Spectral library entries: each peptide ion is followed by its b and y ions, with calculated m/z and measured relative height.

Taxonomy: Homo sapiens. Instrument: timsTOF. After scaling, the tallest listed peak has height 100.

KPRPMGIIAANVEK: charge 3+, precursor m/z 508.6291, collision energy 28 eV
334.189	91	b6++
390.731	84	b7++
489.267	40	y4+
631.341	73	y6+
667.371	79	b6+
689.387	56	b13++
698.392	53	y13++
744.425	100	y7+
780.455	48	b7+
857.509	94	y8+

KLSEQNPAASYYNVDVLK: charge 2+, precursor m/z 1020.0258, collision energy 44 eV
260.197	44	y2+
474.292	62	y4+
700.362	42	b6+
939.489	51	b9+
1100.562	100	y9+
1189.585	54	b11+

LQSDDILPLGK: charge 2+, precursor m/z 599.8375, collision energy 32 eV
242.150	69	b2+
317.218	62	y3+
329.182	62	b3+
414.271	100	y4+
527.355	58	y5+
559.236	50	b5+
640.439	50	y6+
672.320	69	b6+
755.466	76	y7+
785.404	36	b7+
870.493	20	y8+
957.525	50	y9+
1085.584	51	y10+

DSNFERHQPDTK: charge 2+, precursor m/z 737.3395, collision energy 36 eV
248.160	26	y2+
363.187	100	y3+
460.240	78	y4+
1014.439	25	b8+
1226.518	46	b10+

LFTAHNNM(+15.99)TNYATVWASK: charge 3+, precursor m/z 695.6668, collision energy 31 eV
234.145	57	y2+
261.160	55	b2+
305.182	71	y3+
362.207	13	b3+
399.698	68	b7++
433.245	30	b4+
473.216	17	b8++
491.261	35	y4+
523.740	21	b9++
580.761	89	b10++
590.330	38	y5+
662.293	48	b11++
684.346	24	b6+
691.377	94	y6+
697.812	29	b12++
748.335	42	b13++
762.414	31	y7+
798.389	57	b7+
826.878	25	y14++
912.920	100	y16++
925.478	36	y8+
945.425	30	b8+
986.455	54	y17++
1039.521	26	y9+
1046.472	21	b9+
1140.568	44	y10+
1160.515	33	b10+
1287.604	25	y11+

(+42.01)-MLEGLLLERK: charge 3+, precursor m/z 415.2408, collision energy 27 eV
287.142	6	b2+
303.214	21	y2+
329.716	13	y5++
386.258	11	y6++
414.769	24	y7++
416.185	6	b3+
658.425	100	y5+
771.509	3	y6+

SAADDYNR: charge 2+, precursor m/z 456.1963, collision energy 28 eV
230.114	25	b3+
289.162	28	y2+
452.225	35	y3+
567.252	35	y4+
682.279	37	y5+
753.316	100	y6+
824.353	10	y7+

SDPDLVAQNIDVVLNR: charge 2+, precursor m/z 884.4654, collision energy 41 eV
289.162	30	y2+
300.119	32	b3+
402.246	27	y3+
415.146	77	b4+
501.314	55	y4+
528.230	100	b5+
600.383	26	y5+
627.298	64	b6+
698.336	27	b7+
715.410	28	y6+
826.394	39	b8+
828.494	24	y7+
940.437	17	b9+
942.537	20	y8+
1053.521	13	b10+
1070.595	26	y9+
1141.632	53	y10+
1168.548	14	b11+
1240.701	35	y11+
1267.616	8	b12+
1353.785	16	y12+
1366.685	21	b13+
1479.769	14	b14+

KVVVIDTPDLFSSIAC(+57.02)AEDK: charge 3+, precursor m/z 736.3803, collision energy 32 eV
426.307	51	b4+
447.205	44	y8++
462.219	27	y4+
490.721	53	y9++
539.392	33	b5+
540.819	35	b10++
564.255	36	y10++
614.353	21	b11++
620.798	38	y11++
622.250	41	y5+
654.419	50	b6+
657.869	100	b12++
693.287	46	y6+
701.385	22	b13++
726.837	62	y13++
755.466	35	b7+
757.927	28	b14++
777.361	36	y14++
793.445	17	b15++
806.371	45	y7+
893.403	40	y8+
967.546	22	b9+
980.435	56	y9+
990.485	20	y18++
1080.630	50	b10+
1127.504	23	y10+
1227.698	17	b11+
1240.588	32	y11+
1355.615	16	y12+

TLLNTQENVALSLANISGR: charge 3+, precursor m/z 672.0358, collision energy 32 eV
328.223	27	b3+
546.299	17	y5+
671.372	51	b6+
672.367	53	y13++
843.942	100	y16++
900.484	53	y17++
914.458	29	b8+